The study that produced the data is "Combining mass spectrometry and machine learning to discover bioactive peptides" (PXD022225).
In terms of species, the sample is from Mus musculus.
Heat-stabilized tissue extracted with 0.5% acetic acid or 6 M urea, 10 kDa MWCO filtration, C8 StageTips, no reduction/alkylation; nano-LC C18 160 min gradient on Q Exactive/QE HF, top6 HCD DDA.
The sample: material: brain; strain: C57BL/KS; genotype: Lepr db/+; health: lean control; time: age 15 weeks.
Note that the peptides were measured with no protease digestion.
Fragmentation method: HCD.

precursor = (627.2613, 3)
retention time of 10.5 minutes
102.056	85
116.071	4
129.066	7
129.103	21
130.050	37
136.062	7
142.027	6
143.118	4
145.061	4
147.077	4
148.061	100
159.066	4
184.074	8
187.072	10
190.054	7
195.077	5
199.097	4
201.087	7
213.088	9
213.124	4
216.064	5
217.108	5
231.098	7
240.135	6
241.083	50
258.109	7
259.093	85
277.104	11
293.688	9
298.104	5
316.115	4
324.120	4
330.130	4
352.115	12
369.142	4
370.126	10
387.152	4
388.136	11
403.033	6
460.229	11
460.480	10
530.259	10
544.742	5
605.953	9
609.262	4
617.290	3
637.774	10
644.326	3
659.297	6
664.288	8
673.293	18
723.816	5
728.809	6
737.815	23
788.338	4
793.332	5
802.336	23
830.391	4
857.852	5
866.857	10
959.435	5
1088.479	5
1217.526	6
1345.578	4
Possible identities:
* KEKEEGEEEEGAEEEE [99%]
PTMs: none; Molecular formula: C74H114N18O39; Theoretical neutral mass: 1878.7491 Da; Matched intensity: 67%; Backbone bonds with an ion: 10 of 15; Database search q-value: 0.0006; Measured neutral mass: 1878.762 Da
Peak identities: 148.061 y(1), 102.056 imm E, 259.093 y(2)-H2O, 130.050 y(1)-H2O, 802.336 b(14)^2+, 737.815 b(13)^2+, 673.293 b(12)^2+, 388.136 y(3)-H2O, 277.104 y(2), 637.774 b(11)^2+, 187.072 internal EG, 866.857 b(15)^2+, 664.288 b(12)-H2O^2+, 258.109 internal EGA, 201.087 internal AE, 129.066 internal GA, 240.135 b(2)-H2O, 728.809 b(13)-H2O^2+, 1217.526 b(10), 959.435 b(8), 298.104 internal EEG-H2O, 544.742 b(9)^2+, 793.332 b(14)-H2O^2+, 1088.479 b(9), 857.852 b(15)-H2O^2+, 1345.578 b(12), 387.152 internal EEGA, 830.391 b(7), 316.115 internal EEG, 609.262 b(10)^2+, 330.130 internal AEE, 644.326 b(5)